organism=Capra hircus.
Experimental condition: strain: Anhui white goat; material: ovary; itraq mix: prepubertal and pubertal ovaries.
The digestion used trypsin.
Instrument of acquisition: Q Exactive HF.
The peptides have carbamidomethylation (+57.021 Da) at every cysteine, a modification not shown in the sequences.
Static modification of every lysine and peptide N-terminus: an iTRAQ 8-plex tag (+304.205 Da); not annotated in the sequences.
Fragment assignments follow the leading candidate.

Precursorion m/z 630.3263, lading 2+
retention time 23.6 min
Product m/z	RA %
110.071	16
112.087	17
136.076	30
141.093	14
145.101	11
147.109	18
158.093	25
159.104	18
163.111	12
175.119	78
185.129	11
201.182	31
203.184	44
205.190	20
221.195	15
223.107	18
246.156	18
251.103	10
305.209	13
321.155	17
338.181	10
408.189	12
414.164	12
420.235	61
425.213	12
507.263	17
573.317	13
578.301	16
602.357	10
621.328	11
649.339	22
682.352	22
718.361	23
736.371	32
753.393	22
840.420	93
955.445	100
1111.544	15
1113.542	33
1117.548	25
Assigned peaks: 175.119: y1 +R | 338.181: y2 +Y | 425.213: y3 +S | 682.352: y6 +ASV | 753.393: y7 +A | 840.420: y8 +S | 420.235: b1 +D | 507.263: b2 +S | 578.301: b3 +A | 649.339: b4 +A | 736.371: b5 +S | 158.093: y1-NH3 | 321.155: y2-NH3 | 408.189: y3-NH3 | 718.361: b5-H2O | 621.328: precursor-H2O++ | 223.107: internal SY-CO | 251.103: internal SY | 112.087: imm R-NH3 | 136.076: imm Y
Match: DSAASVSYR
Certainty: 99%
Competing matches: none close
Mods: only the fixed ones
Molecular formula: C46[13C]7H86N15[15N]O19
Precursor mass error: -6.3 ppm
Intensity explained: 55%
Cleavages seen: 8 of 8
Protein: Nucleoporin 210 (NUP210, A0A452F5S9)
Location: 1315-1323
Taxon: Capra hircus
Measured neutral mass: 1258.638 Da
Residues the ladder does not order: none